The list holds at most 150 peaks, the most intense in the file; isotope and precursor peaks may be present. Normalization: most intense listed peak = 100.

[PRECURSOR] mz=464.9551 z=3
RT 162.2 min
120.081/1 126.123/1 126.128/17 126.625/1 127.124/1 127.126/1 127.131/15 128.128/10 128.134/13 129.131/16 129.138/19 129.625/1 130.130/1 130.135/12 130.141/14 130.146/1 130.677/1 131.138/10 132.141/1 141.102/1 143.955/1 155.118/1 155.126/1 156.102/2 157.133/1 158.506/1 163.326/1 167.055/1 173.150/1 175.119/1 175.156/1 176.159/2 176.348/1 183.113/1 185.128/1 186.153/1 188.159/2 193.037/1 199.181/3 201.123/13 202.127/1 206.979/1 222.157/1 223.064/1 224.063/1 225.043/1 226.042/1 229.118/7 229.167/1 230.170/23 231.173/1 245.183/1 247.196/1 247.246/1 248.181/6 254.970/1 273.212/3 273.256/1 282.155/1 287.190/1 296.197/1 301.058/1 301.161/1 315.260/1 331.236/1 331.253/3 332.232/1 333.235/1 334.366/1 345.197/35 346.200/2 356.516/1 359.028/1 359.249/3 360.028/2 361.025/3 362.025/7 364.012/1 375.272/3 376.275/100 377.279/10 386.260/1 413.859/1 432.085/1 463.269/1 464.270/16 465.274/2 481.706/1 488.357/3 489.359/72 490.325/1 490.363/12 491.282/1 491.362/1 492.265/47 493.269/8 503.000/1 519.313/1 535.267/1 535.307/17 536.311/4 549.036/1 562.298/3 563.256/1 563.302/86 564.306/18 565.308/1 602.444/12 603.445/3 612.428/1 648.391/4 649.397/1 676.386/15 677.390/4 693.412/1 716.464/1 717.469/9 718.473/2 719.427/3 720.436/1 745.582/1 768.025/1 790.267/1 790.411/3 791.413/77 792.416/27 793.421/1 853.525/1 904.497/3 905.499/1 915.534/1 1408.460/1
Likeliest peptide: (+229.16)-DFAIDIIK(+229.16) (99%)
Modified residues: a TMT 6/10/11-plex tag on the N-terminus and a TMT 6/10/11-plex tag on K8 | Calculated mass: 1391.8430 Da | Mass error: +0.3 ppm | Bond coverage: 7 of 7 | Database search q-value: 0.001 | From protein: Inorganic pyrophosphatase (PPA1, Q15181) | Precursor neutral mass: 1391.843 Da | Stretches of unproven order: none
Labelled peaks: 376.275 y1, 489.359 y2, 245.183 y2^2, 602.444 y3, 717.469 y4, 345.197 b1, 492.265 b2, 563.302 b3, 676.386 b4, 791.413 b5, 904.497 b6, 359.249 y1-NH3, 535.307 a3, 648.391 a4, 157.133 internal AI-CO, 185.128 internal AI, 201.123 internal ID-CO, 229.118 internal ID, 120.081 Imm-F, 230.170 tag ion, 126.123 reporter, 126.128 reporter, 127.124 reporter, 127.126 reporter, 127.131 reporter, 128.128 reporter, 128.134 reporter, 129.131 reporter, 129.138 reporter, 130.130 reporter, 130.135 reporter, 130.141 reporter, 130.146 reporter, 131.138 reporter, 132.141 reporter+i, 202.127 internal ID-CO+i, 231.173 tag ion+i, 346.200 b1+i, 377.279 y1+i, 490.363 y2+i, 491.362 y2+2i, 493.269 b2+i, 536.311 a3+i, 564.306 b3+i, 565.308 b3+2i, 603.445 y3+i, 649.397 a4+i, 677.390 b4+i, 718.473 y4+i, 792.416 b5+i, 793.421 b5+2i, 905.499 b6+i

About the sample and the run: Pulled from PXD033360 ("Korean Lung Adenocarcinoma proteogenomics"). Biological source: Homo sapiens. Conditions of this sample: material: lung tissue; clinical group: never-smoker lung adenocarcinoma without EGFR or ALK alteration; extract: tryptic peptides, high-pH reversed-phase fraction, global proteome; fraction: 2. Proteolytic enzyme: trypsin. Acquisition details: instrument Q Exactive, fragmentation HCD.